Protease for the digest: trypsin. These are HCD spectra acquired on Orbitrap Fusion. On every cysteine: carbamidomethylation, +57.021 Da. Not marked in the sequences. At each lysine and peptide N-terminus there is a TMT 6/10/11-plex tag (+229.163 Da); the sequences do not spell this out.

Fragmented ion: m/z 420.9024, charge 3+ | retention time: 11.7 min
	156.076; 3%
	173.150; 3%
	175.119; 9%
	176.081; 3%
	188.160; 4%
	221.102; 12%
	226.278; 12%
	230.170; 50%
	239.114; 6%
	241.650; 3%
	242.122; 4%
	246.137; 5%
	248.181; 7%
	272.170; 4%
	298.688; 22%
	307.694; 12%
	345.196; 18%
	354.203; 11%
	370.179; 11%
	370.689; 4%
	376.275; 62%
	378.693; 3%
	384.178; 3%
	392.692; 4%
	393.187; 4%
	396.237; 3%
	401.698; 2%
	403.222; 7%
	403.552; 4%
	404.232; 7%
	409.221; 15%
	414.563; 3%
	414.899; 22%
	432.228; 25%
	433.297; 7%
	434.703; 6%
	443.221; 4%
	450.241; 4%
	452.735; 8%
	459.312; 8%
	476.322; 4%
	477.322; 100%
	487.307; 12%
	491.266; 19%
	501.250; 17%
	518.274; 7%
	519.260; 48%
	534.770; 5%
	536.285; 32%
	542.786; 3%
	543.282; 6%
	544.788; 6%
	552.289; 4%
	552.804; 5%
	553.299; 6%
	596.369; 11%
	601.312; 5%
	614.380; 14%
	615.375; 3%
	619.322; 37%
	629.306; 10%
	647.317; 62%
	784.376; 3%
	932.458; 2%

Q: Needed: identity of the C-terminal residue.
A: That is lysine (K).

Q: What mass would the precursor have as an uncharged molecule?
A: Using (m/z − 1.00728) × 3, the mass is 1259.685 Da.

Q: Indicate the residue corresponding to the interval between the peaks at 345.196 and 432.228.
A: The step is 87.032; serine (S) has residue mass 87.032 and matches it.

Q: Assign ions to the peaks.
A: internal HT-H2O = 221.102, cleaved tag = 230.170, internal HT = 239.114, y3-H2O 2+ = 298.688, y3 2+ = 307.694, b1 = 345.196, y1 = 376.275, b5-NH3 2+ = 384.178, b5 2+ = 392.692, a2 = 404.232, p-H2O 3+ = 414.899, b2 = 432.228, b6-NH3 2+ = 434.703, y6-NH3 2+ = 450.241, y2-H2O = 459.312, y2 = 477.322, a3 = 491.266, b3-H2O = 501.250, b3 = 519.260, y3-H2O = 596.369, y3 = 614.380, a4 = 619.322, b4-H2O = 629.306, b4 = 647.317, b5 = 784.376

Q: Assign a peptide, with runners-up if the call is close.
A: DSSQHTK - 0.99

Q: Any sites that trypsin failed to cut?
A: Missed cleavages: none.

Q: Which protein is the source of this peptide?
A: Heat shock 70 kDa protein 4L (HSPA4L, O95757), residues 825 to 831.

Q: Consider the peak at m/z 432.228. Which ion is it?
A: m/z 432.228 is due to b2, that is, the first 2 residues (DS), charge 1+.

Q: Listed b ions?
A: b1, b2, b3, b4 and b5.